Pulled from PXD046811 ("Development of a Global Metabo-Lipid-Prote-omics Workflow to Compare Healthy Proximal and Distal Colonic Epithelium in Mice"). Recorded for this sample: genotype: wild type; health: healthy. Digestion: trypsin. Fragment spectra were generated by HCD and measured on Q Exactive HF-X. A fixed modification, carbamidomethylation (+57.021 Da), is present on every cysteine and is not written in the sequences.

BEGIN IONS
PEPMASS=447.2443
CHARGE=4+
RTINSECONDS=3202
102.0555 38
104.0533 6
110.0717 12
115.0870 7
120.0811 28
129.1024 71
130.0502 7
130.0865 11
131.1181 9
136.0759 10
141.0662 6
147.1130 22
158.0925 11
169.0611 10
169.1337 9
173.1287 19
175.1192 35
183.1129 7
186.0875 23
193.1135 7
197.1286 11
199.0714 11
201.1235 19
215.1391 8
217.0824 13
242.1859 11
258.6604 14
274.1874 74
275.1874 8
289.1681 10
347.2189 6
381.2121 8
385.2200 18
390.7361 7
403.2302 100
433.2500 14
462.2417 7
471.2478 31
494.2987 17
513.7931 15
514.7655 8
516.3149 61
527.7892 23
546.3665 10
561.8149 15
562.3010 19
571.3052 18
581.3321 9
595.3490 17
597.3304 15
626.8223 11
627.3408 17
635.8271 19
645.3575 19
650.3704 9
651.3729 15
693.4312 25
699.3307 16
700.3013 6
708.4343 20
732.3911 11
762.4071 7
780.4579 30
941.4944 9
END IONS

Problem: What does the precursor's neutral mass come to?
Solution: Computed: 1784.948 Da. Method: (m/z − 1.00728) × 4.

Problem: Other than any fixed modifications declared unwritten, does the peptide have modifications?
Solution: No, none to report.

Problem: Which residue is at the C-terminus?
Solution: Arginine, written R.

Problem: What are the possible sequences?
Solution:
#1 LKSKHESMISELEVR, 0.98

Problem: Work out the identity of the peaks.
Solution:
| m/z | ion |
|---|---|
| 102.0555 | immonium E |
| 104.0533 | immonium M |
| 110.0717 | immonium H |
| 158.0925 | y1-NH3 |
| 173.1287 | IS-CO internal |
| 175.1192 | y1 |
| 183.1129 | IS-H2O internal |
| 193.1135 | y3-H2O 2+ |
| 199.0714 | ES-H2O internal |
| 201.1235 | IS internal |
| 217.0824 | ES internal |
| 242.1859 | b2 |
| 258.6604 | y4 2+ |
| 274.1874 | y2 |
| 385.2200 | y3-H2O |
| 403.2302 | y3 |
| 462.2417 | b8-H2O 2+ |
| 471.2478 | b8 2+ |
| 516.3149 | y4 |
| 527.7892 | b9 2+ |
| 562.3010 | b10-H2O 2+ |
| 571.3052 | b10 2+ |
| 626.8223 | b11-H2O 2+ |
| 627.3408 | y5-H2O |
| 635.8271 | b11 2+ |
| 645.3575 | y5 |
| 732.3911 | y6 |
| 941.4944 | b8 |

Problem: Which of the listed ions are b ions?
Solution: b2, b8, b9, b10 and b11.